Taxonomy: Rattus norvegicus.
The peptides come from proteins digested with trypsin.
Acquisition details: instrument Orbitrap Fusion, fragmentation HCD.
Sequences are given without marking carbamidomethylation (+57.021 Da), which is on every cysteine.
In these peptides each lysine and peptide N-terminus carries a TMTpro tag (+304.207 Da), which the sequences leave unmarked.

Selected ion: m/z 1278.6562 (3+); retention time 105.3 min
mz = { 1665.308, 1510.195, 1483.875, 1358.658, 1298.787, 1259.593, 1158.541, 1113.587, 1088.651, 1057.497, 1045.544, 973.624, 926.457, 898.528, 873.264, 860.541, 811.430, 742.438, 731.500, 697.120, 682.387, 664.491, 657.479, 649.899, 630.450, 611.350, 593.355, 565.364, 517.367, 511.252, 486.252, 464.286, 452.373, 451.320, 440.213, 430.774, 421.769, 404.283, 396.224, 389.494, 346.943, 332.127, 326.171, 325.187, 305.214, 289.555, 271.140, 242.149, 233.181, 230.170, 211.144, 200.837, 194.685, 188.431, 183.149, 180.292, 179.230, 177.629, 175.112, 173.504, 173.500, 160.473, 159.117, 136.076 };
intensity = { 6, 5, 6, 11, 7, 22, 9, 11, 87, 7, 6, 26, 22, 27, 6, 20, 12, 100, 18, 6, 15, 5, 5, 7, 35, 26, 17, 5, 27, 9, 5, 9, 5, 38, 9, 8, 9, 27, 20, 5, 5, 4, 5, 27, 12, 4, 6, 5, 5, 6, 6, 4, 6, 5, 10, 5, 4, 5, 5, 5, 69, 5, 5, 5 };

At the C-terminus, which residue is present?
Lysine [K].

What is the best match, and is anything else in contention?
VIITEIDPINALQAAMEGYEVTTMDEACK (confidence 99%)

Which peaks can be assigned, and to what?
y1 at 451.320, y2 at 611.350, y3 at 682.387, y4 at 811.430, y5 at 926.457, y6 at 1057.497, y7 at 1158.541, y8 at 1259.593, y9 at 1358.658, b1 at 404.283, b2 at 517.367, b3 at 630.450, b4 at 731.500, b5 at 860.541, b6 at 973.624, b7 at 1088.651, b9 at 1298.787, b11 at 1483.875, int PI-CO at 183.149, int PI at 211.144, int LQ at 242.149, int QAA at 271.140, int PIN at 325.187, int IDP at 326.171, int AME at 332.127, int PINA at 396.224, int DPIN at 440.213, immonium Y at 136.076, tag ion at 305.214

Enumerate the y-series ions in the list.
y1, y2, y3, y4, y5, y6, y7, y8 and y9.

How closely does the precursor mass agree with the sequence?
By calculation the m/z is 1278.6551, which means an error of +0.9 ppm.